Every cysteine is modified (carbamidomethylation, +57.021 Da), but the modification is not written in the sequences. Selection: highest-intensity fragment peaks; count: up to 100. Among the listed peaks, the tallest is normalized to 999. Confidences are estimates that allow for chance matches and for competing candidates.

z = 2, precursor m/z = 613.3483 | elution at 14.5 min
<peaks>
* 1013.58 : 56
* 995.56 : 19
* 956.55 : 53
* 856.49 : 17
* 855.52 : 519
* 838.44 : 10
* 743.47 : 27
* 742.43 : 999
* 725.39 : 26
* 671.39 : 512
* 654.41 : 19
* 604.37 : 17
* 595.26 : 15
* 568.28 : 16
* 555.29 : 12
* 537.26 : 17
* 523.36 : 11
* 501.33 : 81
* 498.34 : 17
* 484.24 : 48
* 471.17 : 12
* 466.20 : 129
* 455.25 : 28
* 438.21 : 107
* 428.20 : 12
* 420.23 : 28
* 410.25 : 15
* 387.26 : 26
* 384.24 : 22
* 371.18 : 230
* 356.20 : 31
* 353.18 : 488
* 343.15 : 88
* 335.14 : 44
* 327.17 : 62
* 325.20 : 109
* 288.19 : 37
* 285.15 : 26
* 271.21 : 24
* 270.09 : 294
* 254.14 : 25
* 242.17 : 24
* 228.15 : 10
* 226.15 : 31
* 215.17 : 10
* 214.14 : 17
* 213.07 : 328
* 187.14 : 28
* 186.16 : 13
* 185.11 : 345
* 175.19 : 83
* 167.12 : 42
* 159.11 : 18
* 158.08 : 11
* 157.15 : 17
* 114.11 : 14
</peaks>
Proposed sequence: LVGTLSETHLR
Confidence: likely, 70%
Lower-ranked matches: LVGTSLETHLR (unlikely, 5%)
Precursor neutral mass: 1224.682 Da
Ions assigned (best match):
- 175.19: y1
- 185.11: a2
- 213.07: b2
- 242.17: a3
- 270.09: b3
- 288.19: y2
- 343.15: a4
- 353.18: b4-H2O
- 371.18: b4
- 466.20: b5-H2O
- 484.24: b5
- 725.39: y6-NH3
- 742.43: y6
- 743.47: y6 isotope
- 855.52: y7
- 856.49: y7 isotope
- 956.55: y8
- 1013.58: y9

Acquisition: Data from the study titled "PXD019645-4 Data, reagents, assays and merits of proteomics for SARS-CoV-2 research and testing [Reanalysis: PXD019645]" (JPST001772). Cell lysates digested, fractionated, analysed by LC-MS/MS on an Orbitrap Fusion Lumos. Enzyme: trypsin. Recorded on Orbitrap Fusion Lumos. MS2 resolution: low (0.5 m/z tolerance).